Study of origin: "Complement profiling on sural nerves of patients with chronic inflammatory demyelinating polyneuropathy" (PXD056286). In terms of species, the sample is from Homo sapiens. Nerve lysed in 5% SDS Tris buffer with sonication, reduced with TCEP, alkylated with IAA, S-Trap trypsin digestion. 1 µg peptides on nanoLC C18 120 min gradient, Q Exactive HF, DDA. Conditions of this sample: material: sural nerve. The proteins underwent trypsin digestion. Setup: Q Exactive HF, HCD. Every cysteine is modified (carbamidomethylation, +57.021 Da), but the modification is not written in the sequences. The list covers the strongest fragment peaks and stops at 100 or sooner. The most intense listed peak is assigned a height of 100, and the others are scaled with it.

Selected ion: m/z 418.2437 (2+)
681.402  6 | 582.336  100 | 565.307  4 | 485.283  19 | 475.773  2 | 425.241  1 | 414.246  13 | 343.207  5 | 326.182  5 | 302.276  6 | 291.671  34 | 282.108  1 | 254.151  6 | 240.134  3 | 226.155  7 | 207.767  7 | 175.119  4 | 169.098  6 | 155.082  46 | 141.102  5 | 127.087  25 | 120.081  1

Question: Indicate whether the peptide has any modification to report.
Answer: None to report.

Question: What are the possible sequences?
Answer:
#1 GPVPAAPAR (0.99)

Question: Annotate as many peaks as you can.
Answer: 127.087 [a_2] | 141.102 [int(PA-28)] | 155.082 [b_2] | 169.098 [int(PA)] | 175.119 [y_1] | 226.155 [a_3] | 240.134 [int(PAA)] | 254.151 [b_3] | 291.671 [y_6(2+)] | 326.182 [y_3-17] | 343.207 [y_3] | 414.246 [y_4] | 485.283 [y_5] | 565.307 [y_6-17] | 582.336 [y_6] | 681.402 [y_7]

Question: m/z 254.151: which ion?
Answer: m/z: 254.151 | Ion: b_3 | Description: the first 3 residues (GPV), charge 1+